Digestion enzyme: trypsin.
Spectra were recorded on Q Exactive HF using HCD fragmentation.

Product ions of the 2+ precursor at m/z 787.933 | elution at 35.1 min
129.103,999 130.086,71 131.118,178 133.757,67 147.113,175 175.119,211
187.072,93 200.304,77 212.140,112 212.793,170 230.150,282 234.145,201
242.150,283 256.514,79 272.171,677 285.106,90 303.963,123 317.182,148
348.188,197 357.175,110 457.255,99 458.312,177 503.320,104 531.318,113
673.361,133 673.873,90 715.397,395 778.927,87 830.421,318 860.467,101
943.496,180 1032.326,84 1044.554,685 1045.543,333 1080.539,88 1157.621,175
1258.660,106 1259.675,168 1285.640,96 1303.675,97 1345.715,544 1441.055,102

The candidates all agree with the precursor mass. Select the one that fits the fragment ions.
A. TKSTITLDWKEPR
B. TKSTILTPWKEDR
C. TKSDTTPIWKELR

Which one? A, TKSTITLDWKEPR. Matches (b and y ions) = 15 for A, 10 for B and 6 for C.

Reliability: 99%
What each peak is:
  175.119 y1
  212.140 b2-H2O
  230.150 b2
  272.171 y2
  317.182 b3
  503.320 a5
  531.318 b5
  673.361 y11(2+)
  715.397 y5
  778.927 parent-H2O(2+)
  830.421 y6
  860.467 b8
  943.496 y7
  1044.554 y8
  1157.621 y9
  1258.660 y10
  1303.675 b11
  1345.715 y11